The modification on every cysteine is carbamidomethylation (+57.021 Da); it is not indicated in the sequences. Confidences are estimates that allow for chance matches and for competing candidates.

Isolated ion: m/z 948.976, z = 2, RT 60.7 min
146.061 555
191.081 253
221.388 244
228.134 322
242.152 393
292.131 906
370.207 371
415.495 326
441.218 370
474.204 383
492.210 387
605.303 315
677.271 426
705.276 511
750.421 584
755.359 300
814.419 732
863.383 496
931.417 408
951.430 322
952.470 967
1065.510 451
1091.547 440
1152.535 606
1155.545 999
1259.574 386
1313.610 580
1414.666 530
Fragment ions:
ion	m/z
y3+	441.22
y6+	814.42
y9+	1155.55
y11+	1313.61
y12+	1414.67
b3+	242.15
b4+	370.21
y6-CH4SO+	750.42
y9-CH4SO+	1091.55
Sequence: AAVQLTGTPEDPYIFM(+15.99)K 0.90
PTMs: oxidation on M16
Theoretical neutral mass: 1895.9339 Da
Explained intensity: 37%
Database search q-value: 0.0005
Taxon: Aspergillus oryzae
Peptide ends: one end was not made by the enzyme
Residues the ladder does not order: A1-V3, G7-T8, P9-D11, P12-I14, F15-K17

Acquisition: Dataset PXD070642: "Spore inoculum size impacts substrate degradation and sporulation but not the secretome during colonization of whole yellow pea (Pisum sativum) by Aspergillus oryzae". The study's record names Lathyrus oleraceus and Aspergillus oryzae RIB40. The sample: material: aqueous extract of colonized pea; time: 7 days; medium: whole yellow pea (solid-state fermentation). Protein cleavage by trypsin. Note that the instrument was Orbitrap Exploris 480.